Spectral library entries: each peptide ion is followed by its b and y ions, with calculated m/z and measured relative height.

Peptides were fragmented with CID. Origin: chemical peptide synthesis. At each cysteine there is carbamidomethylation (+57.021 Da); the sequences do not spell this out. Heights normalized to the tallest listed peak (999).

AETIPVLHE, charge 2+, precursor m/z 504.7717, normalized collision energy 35
201.087	164	b2
285.119	49	y2
297.666	33	y5++
302.135	115	b3
398.203	65	y3
404.732	16	y7++
415.219	295	b4
431.245	16	b8++
469.253	16	y8++
497.272	33	y4
594.325	999	y5
707.409	82	y6
808.456	328	y7

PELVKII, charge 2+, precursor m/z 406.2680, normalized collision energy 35
132.102	150	y1
227.103	649	b2
245.186	290	y2
284.179	20	b5++
293.220	30	y5++
340.187	999	b3
357.742	60	y6++
373.281	180	y3
439.255	280	b4
472.349	200	y4
567.350	350	b5
585.433	859	y5
680.434	450	b6
714.476	180	y6

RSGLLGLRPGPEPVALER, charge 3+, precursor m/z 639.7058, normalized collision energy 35
342.706	10	y6++
414.246	20	b4
427.272	180	b8++
455.753	20	y8++
488.283	30	y4
504.309	30	b10++
527.330	40	b5
532.790	110	y10++
552.835	20	b11++
584.352	40	b6
587.351	20	y5
610.841	40	y11++
617.357	470	b12++
665.883	10	b13++
667.383	20	y12++
684.404	300	y6
695.894	50	y13++
697.436	80	b7
715.417	110	b14++
750.936	160	b15++
752.436	70	y14++
807.478	190	b16++
808.978	80	y15++
813.446	10	y7
837.489	160	y16++
853.537	30	b8
871.999	999	b17++
881.005	330	y17++
910.499	60	y8
967.521	30	y9
1064.573	170	y10

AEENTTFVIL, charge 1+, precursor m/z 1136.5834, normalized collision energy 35
545.220	30	b5
646.268	30	b6
793.336	110	b7
807.461	10	y7
892.405	609	b8
936.504	20	y8
1005.489	999	b9

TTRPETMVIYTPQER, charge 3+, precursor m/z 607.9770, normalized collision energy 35
265.140	70	y4++
315.664	60	y5++
359.204	10	b3
397.196	100	y6++
409.197	60	b7++
432.220	20	y3
453.738	190	y7++
458.731	629	b8++
503.272	60	y8++
515.273	999	b9++
529.273	480	y4
585.299	30	b5
596.805	679	b10++
630.321	629	y5
647.329	509	b11++
686.347	30	b6
793.384	709	y6
810.414	20	y13++
817.387	130	b7
824.406	40	b14++
906.468	160	y7
916.456	370	b8
1005.536	10	y8
1029.540	140	b9
1192.603	20	b10

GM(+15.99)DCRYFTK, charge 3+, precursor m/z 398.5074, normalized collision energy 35
124.584	83	y2++
205.064	83	b2
248.160	17	y2
318.615	17	b5++
320.091	166	b3
357.700	33	y5++
437.716	649	y6++
473.681	17	b7++
495.229	999	y7++
524.205	33	b8++
558.292	33	y4
568.747	33	y8++

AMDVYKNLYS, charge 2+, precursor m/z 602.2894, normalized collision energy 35
203.085	30	b2
269.113	150	y2
318.112	90	b3
417.180	100	b4
468.236	130	b8++
496.240	30	y4
501.251	10	y8++
549.768	999	b9++
566.771	10	y9++
580.244	180	b5
624.335	90	y5
708.339	50	b6
787.398	240	y6
822.381	30	b7
886.467	40	y7
935.466	569	b8
1001.494	150	y8
1098.529	50	b9